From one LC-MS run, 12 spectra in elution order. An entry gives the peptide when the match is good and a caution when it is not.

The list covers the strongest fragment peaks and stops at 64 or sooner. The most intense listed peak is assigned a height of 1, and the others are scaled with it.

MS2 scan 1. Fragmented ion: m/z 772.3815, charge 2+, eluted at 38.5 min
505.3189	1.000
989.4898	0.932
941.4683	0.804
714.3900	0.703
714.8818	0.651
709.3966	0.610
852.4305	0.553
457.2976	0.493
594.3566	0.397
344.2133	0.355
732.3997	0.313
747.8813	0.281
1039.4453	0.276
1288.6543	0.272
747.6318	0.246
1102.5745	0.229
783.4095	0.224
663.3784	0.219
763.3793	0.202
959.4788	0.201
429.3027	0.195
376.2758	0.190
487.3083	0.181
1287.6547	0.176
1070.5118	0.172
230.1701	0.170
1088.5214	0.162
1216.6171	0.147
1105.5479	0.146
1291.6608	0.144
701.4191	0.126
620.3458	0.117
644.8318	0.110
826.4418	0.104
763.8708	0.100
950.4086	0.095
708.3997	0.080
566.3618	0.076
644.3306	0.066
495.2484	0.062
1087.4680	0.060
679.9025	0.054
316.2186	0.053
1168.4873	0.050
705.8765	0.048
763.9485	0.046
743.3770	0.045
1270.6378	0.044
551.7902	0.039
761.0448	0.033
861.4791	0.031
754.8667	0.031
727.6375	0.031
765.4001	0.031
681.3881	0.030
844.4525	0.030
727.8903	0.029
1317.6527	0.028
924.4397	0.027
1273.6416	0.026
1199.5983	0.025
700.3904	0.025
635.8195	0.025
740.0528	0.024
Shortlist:
1. (+229.16)-NIHS(+79.97)YDEK(+229.16)	confident, 99%
Bonds covered: 7 of 7
Explained peaks:
| m/z | ion |
|---|---|
| 376.2758 | y1 |
| 505.3189 | y2 |
| 620.3458 | y3 |
| 783.4095 | y4 |
| 950.4086 | y5 |
| 1087.4680 | y6 |
| 344.2133 | b1 |
| 457.2976 | b2 |
| 594.3566 | b3 |
| 1039.4453 | b6 |
| 1168.4873 | b7 |
| 487.3083 | y2-H2O |
| 765.4001 | y4-H2O |
| 852.4305 | y5-H3PO4 |
| 989.4898 | y6-H3PO4 |
| 495.2484 | y6-H3PO4 2+ |
| 1102.5745 | y7-H3PO4 |
| 551.7902 | y7-H3PO4 2+ |
| 663.3784 | b4-H3PO4 |
| 826.4418 | b5-H3PO4 |
| 941.4683 | b6-H3PO4 |
| 1070.5118 | b7-H3PO4 |
| 316.2186 | a1 |
| 429.3027 | a2 |
| 566.3618 | a3 |
| 763.3793 | prec-H2O 2+ |
| 763.8708 | prec-NH3 2+ |
| 230.1701 | tag ion |

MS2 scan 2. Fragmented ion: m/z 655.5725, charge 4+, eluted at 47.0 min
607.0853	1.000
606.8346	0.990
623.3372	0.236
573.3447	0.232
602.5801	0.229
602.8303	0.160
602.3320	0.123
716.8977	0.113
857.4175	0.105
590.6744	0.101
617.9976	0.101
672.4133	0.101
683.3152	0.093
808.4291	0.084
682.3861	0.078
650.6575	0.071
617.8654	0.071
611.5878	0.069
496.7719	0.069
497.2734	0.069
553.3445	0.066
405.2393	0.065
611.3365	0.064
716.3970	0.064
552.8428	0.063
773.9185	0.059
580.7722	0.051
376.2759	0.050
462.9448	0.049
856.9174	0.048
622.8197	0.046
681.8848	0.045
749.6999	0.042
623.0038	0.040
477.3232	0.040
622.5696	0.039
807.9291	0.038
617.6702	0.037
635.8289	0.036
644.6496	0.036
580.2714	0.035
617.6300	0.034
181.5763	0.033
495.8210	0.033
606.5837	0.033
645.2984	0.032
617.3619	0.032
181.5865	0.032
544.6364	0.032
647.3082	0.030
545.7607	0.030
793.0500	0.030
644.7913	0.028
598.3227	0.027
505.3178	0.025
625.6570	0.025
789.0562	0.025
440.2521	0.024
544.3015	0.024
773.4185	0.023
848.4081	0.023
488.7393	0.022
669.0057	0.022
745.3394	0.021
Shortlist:
1. (+229.16)-TIEVHS(+79.97)NS(+79.97)EENK(+229.16)QEK(+229.16)	confident, 99%
Bonds covered: 11 of 14
Explained peaks:
| m/z | ion |
|---|---|
| 376.2759 | y1 |
| 505.3178 | y2 |
| 495.8210 | y4 2+ |
| 552.8428 | y5 2+ |
| 617.3619 | y6 2+ |
| 681.8848 | y7 2+ |
| 573.3447 | b3 |
| 672.4133 | b4 |
| 405.2393 | b5 2+ |
| 488.7393 | b6 2+ |
| 545.7607 | b7 2+ |
| 716.3970 | y8-H3PO4 2+ |
| 773.4185 | y9-H3PO4 2+ |
| 856.9174 | y10-H3PO4 2+ |
| 496.7719 | b7-H3PO4 2+ |
| 580.2714 | b8-H3PO4 2+ |
| 644.7913 | b9-H3PO4 2+ |
| 497.2734 | b7-H3PO4 2+ 13C |
| 553.3445 | y5 2+ 13C |
| 645.2984 | b9-H3PO4 2+ 13C |

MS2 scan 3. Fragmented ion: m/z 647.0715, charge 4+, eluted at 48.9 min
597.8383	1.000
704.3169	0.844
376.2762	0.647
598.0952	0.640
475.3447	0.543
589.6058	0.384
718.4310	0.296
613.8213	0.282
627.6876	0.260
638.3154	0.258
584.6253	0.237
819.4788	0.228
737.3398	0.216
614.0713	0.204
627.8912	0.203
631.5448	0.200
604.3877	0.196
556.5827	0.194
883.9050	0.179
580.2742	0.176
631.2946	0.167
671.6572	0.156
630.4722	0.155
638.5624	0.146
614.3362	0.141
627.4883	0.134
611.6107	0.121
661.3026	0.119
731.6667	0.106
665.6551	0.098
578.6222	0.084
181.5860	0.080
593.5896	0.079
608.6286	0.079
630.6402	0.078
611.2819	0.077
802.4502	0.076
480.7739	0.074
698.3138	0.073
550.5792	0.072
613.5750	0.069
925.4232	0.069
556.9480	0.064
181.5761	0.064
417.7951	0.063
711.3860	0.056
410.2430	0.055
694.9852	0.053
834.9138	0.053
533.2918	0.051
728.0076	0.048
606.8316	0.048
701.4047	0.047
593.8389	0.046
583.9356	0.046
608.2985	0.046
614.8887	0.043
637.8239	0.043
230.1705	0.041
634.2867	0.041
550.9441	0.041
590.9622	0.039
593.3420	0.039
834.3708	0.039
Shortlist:
1. (+229.16)-EK(+229.16)EDDHS(+79.97)SSNVTNEVK(+229.16)	unlikely, 35%
2. (+229.16)-EK(+229.16)EDDHSS(+79.97)SNVTNEVK(+229.16)	unlikely, 30%
3. (+229.16)-EK(+229.16)EDDHSSS(+79.97)NVTNEVK(+229.16)	unlikely, 25%
These differ only in where the modification sits.
Explained peaks for the leading candidate:
| m/z | ion |
|---|---|
| 376.2762 | y1 |
| 475.3447 | y2 |
| 604.3877 | y3 |
| 718.4310 | y4 |
| 819.4788 | y5 |
| 410.2430 | y5 2+ |
| 480.7739 | b4 2+ |
| 834.3708 | b10 2+ |
| 556.5827 | b10 3+ |
| 883.9050 | b11 2+ |
| 589.6058 | b11 3+ |
| 661.3026 | b13 3+ |
| 704.3169 | b14 3+ |
| 737.3398 | b15 3+ |
| 701.4047 | y4-NH3 |
| 802.4502 | y5-NH3 |
| 834.9138 | b11-H3PO4 2+ |
| 925.4232 | b12-H2O 2+ |
| 230.1705 | tag ion |

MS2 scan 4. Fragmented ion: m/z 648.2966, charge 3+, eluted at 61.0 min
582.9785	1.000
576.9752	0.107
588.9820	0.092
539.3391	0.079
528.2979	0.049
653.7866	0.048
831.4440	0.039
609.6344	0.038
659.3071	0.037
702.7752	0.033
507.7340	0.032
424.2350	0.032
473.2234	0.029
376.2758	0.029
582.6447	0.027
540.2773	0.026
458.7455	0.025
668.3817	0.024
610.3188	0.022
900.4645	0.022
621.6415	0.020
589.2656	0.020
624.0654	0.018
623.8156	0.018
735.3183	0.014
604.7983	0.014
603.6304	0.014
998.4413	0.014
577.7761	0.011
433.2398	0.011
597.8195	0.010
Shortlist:
1. (+229.16)-TQS(+79.97)YRS(+79.97)YEYK(+229.16)	possible, 55%
2. (+229.16)-T(+79.97)QSYRS(+79.97)YEYK(+229.16)	possible, 45%
These differ only in where the modification sits.
Explained peaks for the leading candidate:
| m/z | ion |
|---|---|
| 376.2758 | y1 |
| 539.3391 | y2 |
| 668.3817 | y3 |
| 831.4440 | y4 |
| 998.4413 | y5 |
| 577.7761 | y6 2+ |
| 659.3071 | y7 2+ |
| 473.2234 | b5 2+ |
| 702.7752 | b8 2+ |
| 900.4645 | y5-H3PO4 |
| 610.3188 | y7-H3PO4 2+ |
| 528.2979 | b3-H3PO4 |
| 424.2350 | b5-H3PO4 2+ |
| 507.7340 | b6-H3PO4 2+ |
| 589.2656 | b7-H3PO4 2+ |
| 653.7866 | b8-H3PO4 2+ |
| 735.3183 | b9-H3PO4 2+ |

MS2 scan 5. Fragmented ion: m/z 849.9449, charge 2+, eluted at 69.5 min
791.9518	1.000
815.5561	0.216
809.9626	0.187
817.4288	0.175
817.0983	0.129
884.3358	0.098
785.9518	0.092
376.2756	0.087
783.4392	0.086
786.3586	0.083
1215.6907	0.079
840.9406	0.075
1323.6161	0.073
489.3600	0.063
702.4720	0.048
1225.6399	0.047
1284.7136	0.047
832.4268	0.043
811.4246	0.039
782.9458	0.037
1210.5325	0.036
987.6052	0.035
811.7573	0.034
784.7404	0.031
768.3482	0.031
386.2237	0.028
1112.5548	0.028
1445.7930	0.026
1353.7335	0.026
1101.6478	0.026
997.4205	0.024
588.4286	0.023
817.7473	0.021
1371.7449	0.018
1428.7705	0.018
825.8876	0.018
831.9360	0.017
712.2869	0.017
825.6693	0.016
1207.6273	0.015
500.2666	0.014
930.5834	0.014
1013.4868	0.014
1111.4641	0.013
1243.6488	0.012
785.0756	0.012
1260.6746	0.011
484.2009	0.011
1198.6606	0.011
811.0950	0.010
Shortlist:
1. (+229.16)-SS(+79.97)NNGDINVIK(+229.16)	likely, 80%
2. (+229.16)-S(+79.97)SNNGDINVIK(+229.16)	unlikely, 15%
These differ only in where the modification sits.
Explained peaks for the leading candidate:
| m/z | ion |
|---|---|
| 376.2756 | y1 |
| 489.3600 | y2 |
| 588.4286 | y3 |
| 702.4720 | y4 |
| 815.5561 | y5 |
| 930.5834 | y6 |
| 987.6052 | y7 |
| 1101.6478 | y8 |
| 1215.6907 | y9 |
| 484.2009 | b2 |
| 712.2869 | b4 |
| 884.3358 | b6 |
| 997.4205 | b7 |
| 1111.4641 | b8 |
| 1210.5325 | b9 |
| 1323.6161 | b10 |
| 1198.6606 | y9-NH3 |
| 1284.7136 | y10-H3PO4 |
| 386.2237 | b2-H3PO4 |
| 500.2666 | b3-H3PO4 |
| 786.3586 | b6-H3PO4 |
| 1013.4868 | b8-H3PO4 |
| 1112.5548 | b9-H3PO4 |
| 1225.6399 | b10-H3PO4 |
| 840.9406 | prec-H2O 2+ |

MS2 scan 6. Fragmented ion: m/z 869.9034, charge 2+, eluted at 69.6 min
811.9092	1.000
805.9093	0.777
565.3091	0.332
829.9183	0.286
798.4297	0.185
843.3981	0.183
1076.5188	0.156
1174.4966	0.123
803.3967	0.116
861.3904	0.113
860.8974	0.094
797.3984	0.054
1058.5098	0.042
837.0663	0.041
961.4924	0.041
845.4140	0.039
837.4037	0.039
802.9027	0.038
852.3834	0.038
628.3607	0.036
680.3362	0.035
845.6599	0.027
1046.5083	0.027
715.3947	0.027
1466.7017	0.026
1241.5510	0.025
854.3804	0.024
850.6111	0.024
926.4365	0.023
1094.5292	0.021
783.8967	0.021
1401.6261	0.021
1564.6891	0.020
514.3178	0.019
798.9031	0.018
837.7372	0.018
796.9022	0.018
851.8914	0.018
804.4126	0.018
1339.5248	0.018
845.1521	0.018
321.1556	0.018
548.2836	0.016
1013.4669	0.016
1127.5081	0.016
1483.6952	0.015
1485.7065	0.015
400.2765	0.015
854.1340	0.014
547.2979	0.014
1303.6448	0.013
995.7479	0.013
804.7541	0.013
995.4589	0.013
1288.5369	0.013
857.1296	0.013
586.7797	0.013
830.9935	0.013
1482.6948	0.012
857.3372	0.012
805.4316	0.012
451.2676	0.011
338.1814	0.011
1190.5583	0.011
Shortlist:
1. (+229.16)-GINNST(+79.97)YDNIYR	confident, 98%
Bonds covered: 10 of 11
Explained peaks:
| m/z | ion |
|---|---|
| 338.1814 | y2 |
| 451.2676 | y3 |
| 565.3091 | y4 |
| 680.3362 | y5 |
| 843.3981 | y6 |
| 1339.5248 | y10 |
| 400.2765 | b2 |
| 514.3178 | b3 |
| 628.3607 | b4 |
| 715.3947 | b5 |
| 1174.4966 | b8 |
| 1288.5369 | b9 |
| 1401.6261 | b10 |
| 1564.6891 | b11 |
| 321.1556 | y2-NH3 |
| 547.2979 | y4-H2O |
| 548.2836 | y4-NH3 |
| 926.4365 | y7-H3PO4 |
| 1013.4669 | y8-H3PO4 |
| 1127.5081 | y9-H3PO4 |
| 1241.5510 | y10-H3PO4 |
| 798.4297 | b6-H3PO4 |
| 961.4924 | b7-H3PO4 |
| 1076.5188 | b8-H3PO4 |
| 1190.5583 | b9-H3PO4 |
| 1303.6448 | b10-H3PO4 |
| 1466.7017 | b11-H3PO4 |
| 860.8974 | prec-H2O 2+ |
| 861.3904 | prec-NH3 2+ |

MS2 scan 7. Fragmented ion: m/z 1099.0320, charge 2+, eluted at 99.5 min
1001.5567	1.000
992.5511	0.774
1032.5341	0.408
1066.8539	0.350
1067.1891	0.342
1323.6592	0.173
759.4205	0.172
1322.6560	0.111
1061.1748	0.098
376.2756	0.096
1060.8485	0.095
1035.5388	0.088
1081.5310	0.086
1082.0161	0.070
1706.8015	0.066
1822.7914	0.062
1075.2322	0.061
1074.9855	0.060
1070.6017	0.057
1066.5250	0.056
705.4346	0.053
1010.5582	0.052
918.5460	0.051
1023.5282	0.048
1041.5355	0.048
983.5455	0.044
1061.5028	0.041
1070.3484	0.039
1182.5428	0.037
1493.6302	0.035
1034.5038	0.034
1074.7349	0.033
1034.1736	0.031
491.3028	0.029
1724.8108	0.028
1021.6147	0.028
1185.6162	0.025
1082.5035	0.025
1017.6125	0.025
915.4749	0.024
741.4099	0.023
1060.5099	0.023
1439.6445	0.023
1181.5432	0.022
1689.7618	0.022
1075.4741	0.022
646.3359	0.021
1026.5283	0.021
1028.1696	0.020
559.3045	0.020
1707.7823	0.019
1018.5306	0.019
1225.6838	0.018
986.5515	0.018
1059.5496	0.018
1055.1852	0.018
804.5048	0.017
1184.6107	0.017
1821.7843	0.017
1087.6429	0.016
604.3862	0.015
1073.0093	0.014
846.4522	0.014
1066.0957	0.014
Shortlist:
1. (+229.16)-NNTSISS(+79.97)S(+79.97)VNVTLDK(+229.16)	probable, 85%
Bonds covered: 12 of 14
Explained peaks:
| m/z | ion |
|---|---|
| 376.2756 | y1 |
| 491.3028 | y2 |
| 604.3862 | y3 |
| 705.4346 | y4 |
| 804.5048 | y5 |
| 918.5460 | y6 |
| 1017.6125 | y7 |
| 1184.6107 | y8 |
| 559.3045 | b3 |
| 646.3359 | b4 |
| 759.4205 | b5 |
| 846.4522 | b6 |
| 1821.7843 | b14 |
| 741.4099 | b5-H2O |
| 915.4749 | b7-H3PO4 |
| 1181.5432 | b9-H3PO4 |

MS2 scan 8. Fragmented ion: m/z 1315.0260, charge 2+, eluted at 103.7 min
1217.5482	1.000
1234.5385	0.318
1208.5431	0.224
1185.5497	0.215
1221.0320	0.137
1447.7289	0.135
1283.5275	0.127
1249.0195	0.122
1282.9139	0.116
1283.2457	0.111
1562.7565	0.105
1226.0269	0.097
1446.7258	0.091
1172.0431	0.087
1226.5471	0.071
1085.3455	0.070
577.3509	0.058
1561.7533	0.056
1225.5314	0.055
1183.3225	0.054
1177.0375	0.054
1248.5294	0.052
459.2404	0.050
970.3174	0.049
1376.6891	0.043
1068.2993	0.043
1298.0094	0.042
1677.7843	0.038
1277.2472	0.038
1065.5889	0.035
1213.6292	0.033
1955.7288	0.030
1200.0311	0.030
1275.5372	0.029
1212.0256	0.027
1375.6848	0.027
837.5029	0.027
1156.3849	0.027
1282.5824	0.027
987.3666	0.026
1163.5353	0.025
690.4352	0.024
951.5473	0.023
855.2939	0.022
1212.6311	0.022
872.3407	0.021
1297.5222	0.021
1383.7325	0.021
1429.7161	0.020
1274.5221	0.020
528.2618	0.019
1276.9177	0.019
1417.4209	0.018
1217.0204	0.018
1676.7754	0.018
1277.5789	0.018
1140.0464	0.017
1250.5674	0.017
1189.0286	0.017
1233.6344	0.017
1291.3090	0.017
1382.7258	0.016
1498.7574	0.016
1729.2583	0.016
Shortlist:
1. (+229.16)-NDS(+79.97)C(+57.02)S(+79.97)DDAYM(+15.99)NNFISNK(+229.16)	confident, 99%
Bonds covered: 11 of 16
Explained peaks:
| m/z | ion |
|---|---|
| 577.3509 | y3 |
| 690.4352 | y4 |
| 837.5029 | y5 |
| 951.5473 | y6 |
| 1065.5889 | y7 |
| 1212.6311 | y8 |
| 1375.6848 | y9 |
| 1446.7258 | y10 |
| 1561.7533 | y11 |
| 1676.7754 | y12 |
| 459.2404 | b2 |
| 1068.2993 | b6 |
| 1183.3225 | b7 |
| 1417.4209 | b9 |
| 1382.7258 | y10-CH4SO |
| 528.2618 | b3-H3PO4 |
| 855.2939 | b5-H3PO4 |
| 970.3174 | b6-H3PO4 |
| 1085.3455 | b7-H3PO4 |
| 1156.3849 | b8-H3PO4 |
| 1376.6891 | y9 13C |
| 1383.7325 | y10-CH4SO 13C |
| 1447.7289 | y10 13C |
| 1562.7565 | y11 13C |

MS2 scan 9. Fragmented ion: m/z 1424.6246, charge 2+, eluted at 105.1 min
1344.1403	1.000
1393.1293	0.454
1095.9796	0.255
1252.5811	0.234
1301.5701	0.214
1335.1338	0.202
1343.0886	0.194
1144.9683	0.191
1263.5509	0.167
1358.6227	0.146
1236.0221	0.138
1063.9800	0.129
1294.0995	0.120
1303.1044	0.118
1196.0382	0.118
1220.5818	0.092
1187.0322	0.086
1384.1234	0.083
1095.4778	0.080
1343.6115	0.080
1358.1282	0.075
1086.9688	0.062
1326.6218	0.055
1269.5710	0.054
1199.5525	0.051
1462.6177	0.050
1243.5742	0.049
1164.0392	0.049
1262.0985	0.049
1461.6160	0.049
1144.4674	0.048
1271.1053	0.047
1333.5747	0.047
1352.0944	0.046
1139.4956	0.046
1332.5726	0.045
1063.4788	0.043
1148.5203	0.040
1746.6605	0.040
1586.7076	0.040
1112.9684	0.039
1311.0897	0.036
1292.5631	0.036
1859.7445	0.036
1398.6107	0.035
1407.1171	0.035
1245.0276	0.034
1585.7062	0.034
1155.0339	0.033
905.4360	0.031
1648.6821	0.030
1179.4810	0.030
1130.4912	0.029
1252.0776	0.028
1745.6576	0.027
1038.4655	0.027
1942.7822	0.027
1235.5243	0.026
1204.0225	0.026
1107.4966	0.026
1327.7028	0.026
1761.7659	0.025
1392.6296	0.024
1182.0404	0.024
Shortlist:
1. (+229.16)-M(+15.99)RNEENEDS(+79.97)EGELTNVDSIITQ	probable, 85%
Bonds covered: 5 of 21
Explained peaks:
| m/z | ion |
|---|---|
| 1585.7062 | y14 |
| 905.4360 | b5 |
| 1148.5203 | b7 |
| 1263.5509 | b8 |
| 1745.6576 | b12 |
| 1144.4674 | b17 2+ |
| 1199.5525 | b8-CH4SO |
| 1332.5726 | b9-H3PO4 |
| 1461.6160 | b10-H3PO4 |
| 1095.4778 | b17-H3PO4 2+ |
| 1179.4810 | b18-NH3 2+ |
| 1235.5243 | b19-H2O 2+ |
| 1236.0221 | b19-NH3 2+ |
| 1252.0776 | b20-H3PO4 2+ |
| 1292.5631 | b20-NH3 2+ |
| 1343.0886 | b21-NH3 2+ |
| 1392.6296 | prec-CH4SO 2+ |
| 1333.5747 | b9-H3PO4 13C |
| 1462.6177 | b10-H3PO4 13C |
| 1586.7076 | y14 13C |
| 1746.6605 | b12 13C |

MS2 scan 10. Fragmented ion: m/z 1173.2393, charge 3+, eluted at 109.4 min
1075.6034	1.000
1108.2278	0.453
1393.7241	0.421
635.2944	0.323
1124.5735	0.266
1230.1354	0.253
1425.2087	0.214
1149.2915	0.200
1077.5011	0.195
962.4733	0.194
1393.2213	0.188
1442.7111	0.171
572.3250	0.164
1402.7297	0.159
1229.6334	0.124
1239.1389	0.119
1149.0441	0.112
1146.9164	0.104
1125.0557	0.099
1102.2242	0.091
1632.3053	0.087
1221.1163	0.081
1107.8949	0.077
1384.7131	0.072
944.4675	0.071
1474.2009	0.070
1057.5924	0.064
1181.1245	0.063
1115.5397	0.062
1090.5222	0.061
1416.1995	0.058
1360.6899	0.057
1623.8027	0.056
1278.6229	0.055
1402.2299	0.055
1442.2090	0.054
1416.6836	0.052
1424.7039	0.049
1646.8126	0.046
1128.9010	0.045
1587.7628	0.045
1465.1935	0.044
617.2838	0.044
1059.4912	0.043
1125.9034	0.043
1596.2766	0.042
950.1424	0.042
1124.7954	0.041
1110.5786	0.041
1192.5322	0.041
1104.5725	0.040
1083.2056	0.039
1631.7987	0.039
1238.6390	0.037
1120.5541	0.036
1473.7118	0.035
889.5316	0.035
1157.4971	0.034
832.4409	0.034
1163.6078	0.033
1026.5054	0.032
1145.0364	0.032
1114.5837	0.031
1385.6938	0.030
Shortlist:
1. (+229.16)-NIDEK(+229.16)NS(+79.97)EEEEK(+229.16)LDDIVDAC(+57.02)TQR	probable, 90%
Bonds covered: 7 of 22
Explained peaks:
| m/z | ion |
|---|---|
| 635.2944 | y5 |
| 962.4733 | y8 |
| 1077.5011 | y9 |
| 1192.5322 | y10 |
| 1473.7118 | y20 2+ |
| 1587.7628 | y22 2+ |
| 572.3250 | b3 |
| 1163.6078 | b13 2+ |
| 1221.1163 | b14 2+ |
| 1278.6229 | b15 2+ |
| 1384.7131 | b17 2+ |
| 1442.2090 | b18 2+ |
| 617.2838 | y5-H2O |
| 944.4675 | y8-H2O |
| 1059.4912 | y9-H2O |
| 1424.7039 | y20-H3PO4 2+ |
| 1465.1935 | y20-NH3 2+ |
| 1229.6334 | b15-H3PO4 2+ |
| 1393.2213 | b18-H3PO4 2+ |
| 1230.1354 | b15-H3PO4 2+ 13C |
| 1393.7241 | b18-H3PO4 2+ 13C |
| 1442.7111 | b18 2+ 13C |
| 1474.2009 | y20 2+ 13C |

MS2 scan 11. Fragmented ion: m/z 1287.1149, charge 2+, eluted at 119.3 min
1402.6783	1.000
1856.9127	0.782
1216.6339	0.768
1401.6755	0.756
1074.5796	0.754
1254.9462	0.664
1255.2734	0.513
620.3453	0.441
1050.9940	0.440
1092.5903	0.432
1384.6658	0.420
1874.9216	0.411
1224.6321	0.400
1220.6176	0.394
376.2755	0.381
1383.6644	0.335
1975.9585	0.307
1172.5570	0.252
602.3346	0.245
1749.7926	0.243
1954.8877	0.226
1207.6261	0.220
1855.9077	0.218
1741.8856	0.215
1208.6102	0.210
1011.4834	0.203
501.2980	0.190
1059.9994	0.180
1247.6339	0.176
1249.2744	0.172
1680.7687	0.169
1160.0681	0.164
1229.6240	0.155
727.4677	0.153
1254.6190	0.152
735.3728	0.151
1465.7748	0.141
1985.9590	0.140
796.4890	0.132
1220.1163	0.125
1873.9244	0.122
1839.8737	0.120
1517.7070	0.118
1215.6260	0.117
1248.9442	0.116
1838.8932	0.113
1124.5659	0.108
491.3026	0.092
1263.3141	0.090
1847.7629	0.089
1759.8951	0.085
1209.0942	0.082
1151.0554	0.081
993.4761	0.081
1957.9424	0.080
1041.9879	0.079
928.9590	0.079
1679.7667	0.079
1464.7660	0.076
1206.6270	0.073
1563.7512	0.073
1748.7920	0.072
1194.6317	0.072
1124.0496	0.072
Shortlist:
1. (+229.16)-RDIIS(+79.97)YDNYIFEDEDK(+229.16)	confident, 99%
Bonds covered: 10 of 15
Explained peaks:
| m/z | ion |
|---|---|
| 376.2755 | y1 |
| 491.3026 | y2 |
| 620.3453 | y3 |
| 735.3728 | y4 |
| 1011.4834 | y6 |
| 1124.5659 | y7 |
| 1401.6755 | y9 |
| 1679.7667 | y11 |
| 501.2980 | b2 |
| 727.4677 | b4 |
| 1172.5570 | b7 |
| 602.3346 | y3-H2O |
| 993.4761 | y6-H2O |
| 1383.6644 | y9-H2O |
| 1748.7920 | y12-H3PO4 |
| 796.4890 | b5-H3PO4 |
| 1074.5796 | b7-H3PO4 |
| 1464.7660 | b10-H3PO4 |
| 1855.9077 | b13-H3PO4 |
| 1384.6658 | y9-H2O 13C |
| 1402.6783 | y9 13C |

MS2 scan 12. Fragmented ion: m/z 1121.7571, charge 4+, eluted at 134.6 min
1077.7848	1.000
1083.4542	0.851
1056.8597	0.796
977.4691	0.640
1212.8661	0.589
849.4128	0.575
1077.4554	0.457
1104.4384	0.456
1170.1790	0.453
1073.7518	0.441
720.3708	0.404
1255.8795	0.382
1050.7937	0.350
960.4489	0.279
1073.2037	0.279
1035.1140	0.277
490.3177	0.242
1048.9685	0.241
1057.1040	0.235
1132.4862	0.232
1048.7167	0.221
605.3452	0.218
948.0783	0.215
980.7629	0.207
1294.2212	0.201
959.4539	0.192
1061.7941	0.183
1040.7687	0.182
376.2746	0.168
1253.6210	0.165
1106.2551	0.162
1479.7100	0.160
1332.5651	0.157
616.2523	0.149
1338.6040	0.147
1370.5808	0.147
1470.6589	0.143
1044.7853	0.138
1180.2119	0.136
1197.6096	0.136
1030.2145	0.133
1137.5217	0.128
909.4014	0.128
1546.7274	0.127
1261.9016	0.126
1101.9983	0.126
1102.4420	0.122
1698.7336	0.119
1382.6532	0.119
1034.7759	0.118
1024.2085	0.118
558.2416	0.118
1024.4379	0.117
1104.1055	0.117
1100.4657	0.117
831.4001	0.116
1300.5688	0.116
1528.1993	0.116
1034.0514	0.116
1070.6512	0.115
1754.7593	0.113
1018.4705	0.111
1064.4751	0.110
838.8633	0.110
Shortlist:
1. (+229.16)-M(+15.99)NNNSHGDDS(+79.97)ITYDSDIYK(+229.16)DVYEYIQEDDNK(+229.16)	possible, 40%
2. (+229.16)-M(+15.99)NNNS(+79.97)HGDDSITYDSDIYK(+229.16)DVYEYIQEDDNK(+229.16)	unlikely, 20%
3. (+229.16)-M(+15.99)NNNSHGDDSITYDS(+79.97)DIYK(+229.16)DVYEYIQEDDNK(+229.16)	unlikely, 15%
4. (+229.16)-M(+15.99)NNNSHGDDSIT(+79.97)YDSDIYK(+229.16)DVYEYIQEDDNK(+229.16)	unlikely, 15%
These differ only in where the modification sits.
Explained peaks for the leading candidate:
| m/z | ion |
|---|---|
| 376.2746 | y1 |
| 490.3177 | y2 |
| 605.3452 | y3 |
| 720.3708 | y4 |
| 849.4128 | y5 |
| 977.4691 | y6 |
| 1253.6210 | y8 |
| 1382.6532 | y9 |
| 1255.8795 | y27 3+ |
| 558.2416 | b8 2+ |
| 1034.7759 | b22 3+ |
| 1077.7848 | b23 3+ |
| 831.4001 | y5-H2O |
| 959.4539 | y6-H2O |
| 960.4489 | y6-NH3 |
| 838.8633 | b13-H3PO4 2+ |
| 1035.1140 | b22 3+ 13C |

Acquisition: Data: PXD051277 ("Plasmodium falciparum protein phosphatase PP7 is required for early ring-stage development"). Sample from Plasmodium falciparum 3D7. The sample: strain: 3D7 DiCre PP7-HA:loxP; material: schizonts (saponin-lysed parasite pellet); medium: RPMI 1640 with Albumax II in human erythrocytes; extract: SMOAC phosphopeptide enrichment, basic reversed-phase fractionation; tmt channels: vehicle (DMSO) vs rapamycin-induced PP7 disruption, 5 each; fraction: fraction 4. The proteins had been digested by trypsin. The instrument in this experiment was Orbitrap Eclipse; ions were fragmented by CID.